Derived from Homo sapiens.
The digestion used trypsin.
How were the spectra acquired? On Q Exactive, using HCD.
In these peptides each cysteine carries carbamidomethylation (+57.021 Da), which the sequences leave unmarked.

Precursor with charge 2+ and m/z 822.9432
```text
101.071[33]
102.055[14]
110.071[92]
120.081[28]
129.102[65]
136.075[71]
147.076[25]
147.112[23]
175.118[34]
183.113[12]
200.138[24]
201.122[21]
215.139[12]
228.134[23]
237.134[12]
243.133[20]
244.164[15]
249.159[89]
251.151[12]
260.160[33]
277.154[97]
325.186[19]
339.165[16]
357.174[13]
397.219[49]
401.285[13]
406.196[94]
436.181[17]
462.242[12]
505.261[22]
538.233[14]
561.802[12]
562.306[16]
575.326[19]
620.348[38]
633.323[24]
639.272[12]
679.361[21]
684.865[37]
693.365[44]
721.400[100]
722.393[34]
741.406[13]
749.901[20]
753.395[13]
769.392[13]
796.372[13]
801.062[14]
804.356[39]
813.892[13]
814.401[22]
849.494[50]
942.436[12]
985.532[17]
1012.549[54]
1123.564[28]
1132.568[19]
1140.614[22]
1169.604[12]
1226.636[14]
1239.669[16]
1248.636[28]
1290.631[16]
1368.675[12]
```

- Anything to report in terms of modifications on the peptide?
  No reportable modification.

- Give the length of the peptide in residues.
  It contains 13 residues.

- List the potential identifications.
  YLEVQYKPQVHIQ
Confidence: 0.99

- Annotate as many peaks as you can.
  * 101.071 = imm. Q
* 102.055 = imm. E
* 110.071 = imm. H
* 136.075 = imm. Y
* 147.076 = y1
* 200.138 = int. VQ-28
* 228.134 = int. VQ
* 237.134 = int. VH
* 243.133 = y2-17
* 249.159 = a2
* 251.151 = int. HI
* 260.160 = y2
* 277.154 = b2
* 325.186 = int. PQV
* 339.165 = int. EVQ-18
* 357.174 = int. EVQ
* 397.219 = y3
* 406.196 = b3
* 462.242 = int. PQVH
* 505.261 = b4
* 562.306 = y9-17^2
* 575.326 = int. PQVHI
* 620.348 = y10^2
* 633.323 = b5
* 684.865 = y11^2
* 693.365 = b11^2
* 721.400 = y6
* 741.406 = y12^2
* 749.901 = b12^2
* 849.494 = y7
* 1012.549 = y8
* 1132.568 = b9-17
* 1140.614 = y9
* 1239.669 = y10
* 1368.675 = b11-17

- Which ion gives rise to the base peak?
  Peak m/z 721.400 -> y6: the last 6 residues (PQVHIQ), charge 1+.